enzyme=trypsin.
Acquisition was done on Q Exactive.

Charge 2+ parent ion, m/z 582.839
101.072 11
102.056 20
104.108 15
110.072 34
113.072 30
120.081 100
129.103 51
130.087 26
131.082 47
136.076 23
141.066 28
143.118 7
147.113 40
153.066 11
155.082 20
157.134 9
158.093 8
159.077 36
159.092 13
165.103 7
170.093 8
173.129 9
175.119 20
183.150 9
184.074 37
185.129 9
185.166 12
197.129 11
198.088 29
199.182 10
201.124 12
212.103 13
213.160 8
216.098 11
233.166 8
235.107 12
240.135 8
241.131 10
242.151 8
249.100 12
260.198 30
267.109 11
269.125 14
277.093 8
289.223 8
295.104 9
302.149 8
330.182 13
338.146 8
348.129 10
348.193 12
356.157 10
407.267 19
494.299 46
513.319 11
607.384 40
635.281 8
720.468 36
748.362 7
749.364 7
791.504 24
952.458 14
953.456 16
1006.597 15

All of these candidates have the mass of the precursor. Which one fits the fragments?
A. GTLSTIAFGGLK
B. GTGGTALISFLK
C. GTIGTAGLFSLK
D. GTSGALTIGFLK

GTGGTALISFLK, listed as B. Count the b and y ions that match: 4 for A, 10 for B, 6 for C and 6 for D.

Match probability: 90%
Annotation:
imm. F	120.08
y1-H2O	129.10
a2	131.08
y4	494.30
y1	147.11
y5	607.38
b2	159.08
y6	720.47
y2	260.20
b3-H2O	198.09
b2-H2O	141.07
y1-NH3	130.09
y7	791.50
y3	407.27
y10	1006.60
int(ISF-H2O)	330.18
int(SF)	235.11
int(ISF)	348.19
int(IS)	201.12
b3	216.10
b5-H2O	356.16
int(AL)	185.13
int(AL-CO)	157.13
int(IS-CO)	173.13